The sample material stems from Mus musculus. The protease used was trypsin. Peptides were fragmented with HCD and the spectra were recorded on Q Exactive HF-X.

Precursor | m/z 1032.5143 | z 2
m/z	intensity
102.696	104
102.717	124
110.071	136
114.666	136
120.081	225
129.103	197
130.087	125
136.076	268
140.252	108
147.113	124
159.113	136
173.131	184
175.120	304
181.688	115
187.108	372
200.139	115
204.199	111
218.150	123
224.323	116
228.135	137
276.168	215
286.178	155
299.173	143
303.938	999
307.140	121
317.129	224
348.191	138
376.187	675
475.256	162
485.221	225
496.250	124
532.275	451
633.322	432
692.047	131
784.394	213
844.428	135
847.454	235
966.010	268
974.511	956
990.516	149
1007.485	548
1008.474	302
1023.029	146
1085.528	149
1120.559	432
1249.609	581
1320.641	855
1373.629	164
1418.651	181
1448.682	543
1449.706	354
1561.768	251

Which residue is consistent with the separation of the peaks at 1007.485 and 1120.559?
The step is 113.074; leucine or isoleucine (L/I) has residue mass 113.084 and matches it.

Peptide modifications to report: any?
Yes. To report: carbamidomethylation on C5 and carbamidomethylation on C11.

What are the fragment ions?
175.120 [y1]; 276.168 [y2]; 633.322 [y5]; 847.454 [y7]; 1007.485 [y8]; 1120.559 [y9]; 1249.609 [y10]; 1320.641 [y11]; 1448.682 [y12]; 1561.768 [y13]; 187.108 [b2]; 286.178 [b3]; 485.221 [b5-18]; 159.113 [a2]; 317.129 [internal-VGC[+57.0215]]

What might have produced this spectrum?
SVVGC[+57.0215]IQAELC[+57.0215]TIEEVTR (99%)

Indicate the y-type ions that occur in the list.
y1, y2, y5, y7, y8, y9, y10, y11, y12 and y13.

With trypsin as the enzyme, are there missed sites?
The peptide contains none.

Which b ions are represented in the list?
b2 and b3.